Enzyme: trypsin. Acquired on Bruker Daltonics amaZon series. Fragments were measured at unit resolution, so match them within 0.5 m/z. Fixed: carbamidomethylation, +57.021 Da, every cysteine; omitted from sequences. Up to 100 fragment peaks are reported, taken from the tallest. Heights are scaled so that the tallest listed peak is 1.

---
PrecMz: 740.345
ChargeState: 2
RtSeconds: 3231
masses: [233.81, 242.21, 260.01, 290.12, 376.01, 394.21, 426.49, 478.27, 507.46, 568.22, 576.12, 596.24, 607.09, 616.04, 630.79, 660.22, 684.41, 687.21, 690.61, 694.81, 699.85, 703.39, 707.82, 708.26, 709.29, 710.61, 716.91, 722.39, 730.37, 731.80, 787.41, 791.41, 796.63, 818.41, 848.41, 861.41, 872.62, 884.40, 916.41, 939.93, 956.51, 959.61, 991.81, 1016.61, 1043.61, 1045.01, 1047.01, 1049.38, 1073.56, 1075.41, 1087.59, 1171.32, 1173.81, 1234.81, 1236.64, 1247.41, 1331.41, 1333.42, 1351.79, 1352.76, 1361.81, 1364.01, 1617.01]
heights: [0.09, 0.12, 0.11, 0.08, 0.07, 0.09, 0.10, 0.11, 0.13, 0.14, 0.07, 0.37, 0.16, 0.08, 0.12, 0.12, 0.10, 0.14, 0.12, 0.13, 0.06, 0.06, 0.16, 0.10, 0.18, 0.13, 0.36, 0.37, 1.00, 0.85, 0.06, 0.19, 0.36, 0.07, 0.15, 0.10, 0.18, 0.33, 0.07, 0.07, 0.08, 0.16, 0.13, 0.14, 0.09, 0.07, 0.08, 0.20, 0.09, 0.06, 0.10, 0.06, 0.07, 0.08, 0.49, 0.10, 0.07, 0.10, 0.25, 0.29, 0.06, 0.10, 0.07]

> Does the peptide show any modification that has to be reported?
No, none to report.

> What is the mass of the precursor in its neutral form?
Evaluating 2 × (m/z − 1.00728) gives 1478.675 Da.

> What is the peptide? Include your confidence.
KDYGGSYLAMCSK (prob. 99%)

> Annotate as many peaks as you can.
[(394.21, "y3"), (596.24, "y5"), (709.29, "y6"), (872.62, "y7"), (959.61, "y8"), (1016.61, "y9"), (1073.56, "y10"), (1236.64, "y11"), (1351.79, "y12"), (884.40, "b8"), (507.46, "y4-H2O"), (731.80, "p-H2O 2+")]

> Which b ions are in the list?
b8.

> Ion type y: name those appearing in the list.
y3, y5, y6, y7, y8, y9, y10, y11 and y12.

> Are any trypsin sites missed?
Yes; the enzyme missed 1, after K1.